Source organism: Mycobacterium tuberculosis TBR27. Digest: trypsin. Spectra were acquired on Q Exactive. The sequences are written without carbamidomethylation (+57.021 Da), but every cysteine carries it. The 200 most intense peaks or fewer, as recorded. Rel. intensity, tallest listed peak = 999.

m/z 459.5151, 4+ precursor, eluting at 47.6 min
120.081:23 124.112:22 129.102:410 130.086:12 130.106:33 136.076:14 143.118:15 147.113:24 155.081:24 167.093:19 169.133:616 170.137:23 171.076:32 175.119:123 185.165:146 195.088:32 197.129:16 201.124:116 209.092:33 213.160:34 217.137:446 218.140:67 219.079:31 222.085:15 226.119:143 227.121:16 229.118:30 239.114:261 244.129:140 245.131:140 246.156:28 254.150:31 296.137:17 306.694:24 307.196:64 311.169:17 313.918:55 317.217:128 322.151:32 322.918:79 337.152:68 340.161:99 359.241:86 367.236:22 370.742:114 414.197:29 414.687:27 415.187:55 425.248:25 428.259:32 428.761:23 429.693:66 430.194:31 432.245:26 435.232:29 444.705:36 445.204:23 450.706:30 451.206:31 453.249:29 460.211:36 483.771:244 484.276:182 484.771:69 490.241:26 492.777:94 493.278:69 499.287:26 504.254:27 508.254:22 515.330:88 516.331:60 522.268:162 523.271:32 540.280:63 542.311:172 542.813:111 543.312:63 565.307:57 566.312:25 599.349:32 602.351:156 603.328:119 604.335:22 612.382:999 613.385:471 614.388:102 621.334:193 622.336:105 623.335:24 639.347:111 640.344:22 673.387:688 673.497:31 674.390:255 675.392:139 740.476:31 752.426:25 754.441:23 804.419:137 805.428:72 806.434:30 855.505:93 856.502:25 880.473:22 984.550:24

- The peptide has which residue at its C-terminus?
  R, arginine.

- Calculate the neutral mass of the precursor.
  The neutral mass is 1834.031 Da, from (m/z − 1.00728) × 4.

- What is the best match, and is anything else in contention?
    THTLSVLVEDKPGVLAR 0.99

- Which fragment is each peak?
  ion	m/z
internal-PG	155.081
y(1)	175.119
internal-VL-CO	185.165
internal-LS	201.124
internal-VL	213.160
internal-VE	229.118
b(2)	239.114
internal-DK	244.129
y(2)	246.156
internal-PGV	254.150
y(6)++	306.694
b(6)-H2O++	311.169
b(3)-H2O	322.151
b(3)	340.161
y(3)	359.241
internal-PGVL	367.236
y(7)++	370.742
a(4)	425.248
y(8)++	428.259
y(8)++ isotope	428.761
b(4)-H2O	435.232
b(4)	453.249
y(9)-H2O++	483.771
y(9)-H2O++ isotope	484.276
y(9)-H2O++ 2nd isotope	484.771
y(9)++	492.777
y(9)++ isotope	493.278
y(5)	515.330
y(5) isotope	516.331
b(5)-H2O	522.268
b(5)-H2O isotope	523.271
b(5)	540.280
y(10)++	542.311
y(10)++ isotope	542.813
y(10)++ 2nd isotope	543.312
b(11)-H2O++	603.328
y(6)	612.382
y(6) isotope	613.385
y(6) 2nd isotope	614.388
b(6)-H2O	621.334
b(6)-H2O isotope	622.336
b(6)-H2O 2nd isotope	623.335
b(6)	639.347
b(6) isotope	640.344
y(7)	740.476
b(7)	752.426
y(8)	855.505
y(8) isotope	856.502
y(9)	984.550

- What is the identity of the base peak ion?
  At m/z 612.382: y(6), corresponding to the last 6 residues (PGVLAR), charge 1+.

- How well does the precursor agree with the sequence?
  Compared with the calculated m/z (459.5151), the error amounts to 0.0 ppm.

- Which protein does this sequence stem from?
  Putative acetolactate synthase small subunit (ilvH, P9WKJ3), residues 5 to 21.

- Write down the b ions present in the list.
  b2, b3, b4, b5, b6 and b7.